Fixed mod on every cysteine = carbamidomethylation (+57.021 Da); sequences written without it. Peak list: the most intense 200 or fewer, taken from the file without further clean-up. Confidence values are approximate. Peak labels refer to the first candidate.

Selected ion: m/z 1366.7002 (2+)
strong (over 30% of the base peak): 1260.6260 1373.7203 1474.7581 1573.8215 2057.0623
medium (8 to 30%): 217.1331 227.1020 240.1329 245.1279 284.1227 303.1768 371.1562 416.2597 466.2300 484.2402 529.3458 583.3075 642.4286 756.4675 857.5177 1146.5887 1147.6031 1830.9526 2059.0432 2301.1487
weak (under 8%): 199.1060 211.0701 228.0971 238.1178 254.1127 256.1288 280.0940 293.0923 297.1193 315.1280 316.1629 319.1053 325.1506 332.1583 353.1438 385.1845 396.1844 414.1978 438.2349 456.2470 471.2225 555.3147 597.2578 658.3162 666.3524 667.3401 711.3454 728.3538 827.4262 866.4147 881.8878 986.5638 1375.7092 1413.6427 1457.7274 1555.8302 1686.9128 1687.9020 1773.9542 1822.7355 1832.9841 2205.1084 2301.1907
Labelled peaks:
199.1060: int. PE-CO
217.1331: int. PF-CO
227.1020: int. PE
240.1329: b3-H2O
245.1279: int. PF
284.1227: int. PEG
303.1768: y2
332.1583: int. SPF
371.1562: int. PEGS
414.1978: b5-H2O
416.2597: y3
471.2225: int. PFPE
484.2402: int. PEGSL
529.3458: y4
583.3075: int. PEGSLV
642.4286: y5
658.3162: b7-H2O
756.4675: y6
857.5177: y7
986.5638: y8
1146.5887: y9
1260.6260: y10
1373.7203: y11
1457.7274: y12-NH3
1474.7581: y12
1555.8302: y13-H2O
1573.8215: y13
1686.9128: y14
1687.9020: y14 isotope
1773.9542: y15
1830.9526: y16
2057.0623: y18
2301.1907: y20
Sequence: ASVSSPFPEGSLVTLNCETNLLLQR (confident)
Calculated monoisotopic mass: 2731.3851 Da | Matched intensity: 77% | Protein: High affinity immunoglobulin gamma Fc receptor I (Fcgr1, P26151) | Residues: 205-229

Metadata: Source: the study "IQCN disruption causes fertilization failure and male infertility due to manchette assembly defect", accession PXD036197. Source species: Mus musculus. Proteolysis: trypsin. The instrument used was Q Exactive HF. The peak lists were processed by MaxQuant, which moves fragments of known charge to their 1+ m/z.